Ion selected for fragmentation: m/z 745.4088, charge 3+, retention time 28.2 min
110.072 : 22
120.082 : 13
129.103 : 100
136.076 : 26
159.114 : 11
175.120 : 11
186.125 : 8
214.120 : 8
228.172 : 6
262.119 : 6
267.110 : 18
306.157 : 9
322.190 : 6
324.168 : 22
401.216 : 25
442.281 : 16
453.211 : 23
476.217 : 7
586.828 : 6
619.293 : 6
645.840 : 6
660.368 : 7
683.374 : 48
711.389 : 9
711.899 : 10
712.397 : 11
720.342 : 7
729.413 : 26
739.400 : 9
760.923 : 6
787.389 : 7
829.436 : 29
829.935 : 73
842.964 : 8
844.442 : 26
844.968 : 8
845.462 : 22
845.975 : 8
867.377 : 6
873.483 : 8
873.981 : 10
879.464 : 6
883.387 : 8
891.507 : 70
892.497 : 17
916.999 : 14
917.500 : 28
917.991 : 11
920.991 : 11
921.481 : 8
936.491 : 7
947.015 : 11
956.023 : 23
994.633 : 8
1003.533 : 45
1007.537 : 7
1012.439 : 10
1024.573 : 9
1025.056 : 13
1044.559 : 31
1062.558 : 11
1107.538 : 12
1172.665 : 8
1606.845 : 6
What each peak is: imm(H) 110.072, a2 159.114, y1 175.120, b3-H2O 306.157, b3 324.168, y4 442.281, b4 453.211, y11 2+ 586.828, y19 3+ 683.374, y7 729.413, parent-H2O 3+ 739.400, y8 844.442, y17 2+ 891.507, b18-H2O 2+ 936.491, y18-H2O 2+ 947.015, y18 2+ 956.023, y19 2+ 1024.573, y10 1044.559, b10 1062.558, y11 1172.665
Leading candidate: SVHEPLQTGLKSIDGMVPIGR, highly likely, 90%
Modifications: none; Elemental formula: C97H164N28O30S; Calculated mass: 2233.1889 Da; Mass error: +7.0 ppm; Share of listed intensity explained: 37%; Backbone bonds with an ion: 9 of 20; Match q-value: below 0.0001; Protein's organism: Acididesulfobacillus acetoxydans; Neutral mass: 2233.205 Da; Order taken from the database: S1-V2, P5-L10, S12-I13, G15-V17, P18-G20

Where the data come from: The sample is from Acididesulfobacillus acetoxydans. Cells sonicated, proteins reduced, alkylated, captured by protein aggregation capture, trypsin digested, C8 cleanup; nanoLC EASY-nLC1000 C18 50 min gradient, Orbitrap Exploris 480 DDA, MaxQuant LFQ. Conditions of this sample: strain: DSM 29876; material: cells; medium: anoxic basal medium with glycerol and yeast extract; time: mid-exponential phase; treatment: sulfate as electron acceptor (20 mM sulfate). Digest: trypsin. The spectra come from Orbitrap Exploris 480, and fragmentation was by HCD.